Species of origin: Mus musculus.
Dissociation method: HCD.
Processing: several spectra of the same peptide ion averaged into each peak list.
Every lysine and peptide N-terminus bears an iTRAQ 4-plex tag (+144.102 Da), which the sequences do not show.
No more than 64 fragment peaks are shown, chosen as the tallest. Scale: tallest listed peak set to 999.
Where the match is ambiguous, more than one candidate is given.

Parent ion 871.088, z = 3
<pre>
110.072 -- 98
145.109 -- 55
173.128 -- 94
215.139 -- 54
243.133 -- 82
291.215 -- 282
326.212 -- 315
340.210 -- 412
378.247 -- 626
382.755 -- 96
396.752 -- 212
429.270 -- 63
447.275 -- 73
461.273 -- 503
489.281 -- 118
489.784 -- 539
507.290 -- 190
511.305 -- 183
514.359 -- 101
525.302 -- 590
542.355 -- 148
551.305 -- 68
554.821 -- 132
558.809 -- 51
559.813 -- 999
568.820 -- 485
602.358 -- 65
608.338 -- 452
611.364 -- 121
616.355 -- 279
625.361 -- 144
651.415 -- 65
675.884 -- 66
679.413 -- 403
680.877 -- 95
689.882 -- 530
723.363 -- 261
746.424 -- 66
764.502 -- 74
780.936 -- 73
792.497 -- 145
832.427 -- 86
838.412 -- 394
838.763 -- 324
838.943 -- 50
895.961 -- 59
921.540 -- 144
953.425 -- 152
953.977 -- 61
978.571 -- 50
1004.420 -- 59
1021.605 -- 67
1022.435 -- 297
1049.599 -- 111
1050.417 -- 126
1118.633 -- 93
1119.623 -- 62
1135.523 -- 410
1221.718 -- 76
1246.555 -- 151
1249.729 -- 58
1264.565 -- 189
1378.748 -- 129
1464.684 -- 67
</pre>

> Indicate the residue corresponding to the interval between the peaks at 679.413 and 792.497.
Gap 113.084: leucine or isoleucine (L/I), residue mass 113.084.

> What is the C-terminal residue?
Lysine, K.

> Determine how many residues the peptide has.
The peptide is 20 residues long.

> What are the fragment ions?
y1 = 291.215; y2 = 378.247; y3 = 507.290; y4 = 608.338; y5 = 723.363; y7 = 953.425; b2 = 429.270; b2++ = 215.139; b3 = 542.355; b4 = 679.413; b4++ = 340.210; b5 = 792.497; b5++ = 396.752; b6 = 921.540; b6++ = 461.273; b7++ = 489.784; b8 = 1049.599; b8++ = 525.302; b9++ = 568.820; b10++ = 625.361; b11 = 1378.748; b11++ = 689.882; b12++ = 746.424; y3-H2O = 489.281; y8-H3PO4 = 1022.435; y9-H3PO4 = 1135.523; y10-H3PO4 = 1264.565; y12-H3PO4 = 1464.684; b9-H2O++ = 559.813; b10-H2O++ = 616.355; b11-H2O++ = 680.877; b13-H3PO4++ = 780.936; b15-H3PO4++ = 895.961; a3 = 514.359; a4 = 651.415; a5 = 764.502; a8 = 1021.605; internal-IE = 243.133; H immonium = 110.072; whole tag = 145.109

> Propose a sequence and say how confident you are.
1) RQLHIEGASLELS[+79.9663]DDDTESK (confident)

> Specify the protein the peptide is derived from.
Myosin-10 (Myh10, Q61879), residues 1944 to 1963.

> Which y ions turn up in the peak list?
y1, y2, y3, y4, y5 and y7.

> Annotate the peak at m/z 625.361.
m/z 625.361, ion b10++, the first 10 residues (RQLHIEGASL), charge 2+.

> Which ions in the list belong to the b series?
b2, b3, b4, b5, b6, b7, b8, b9, b10, b11 and b12.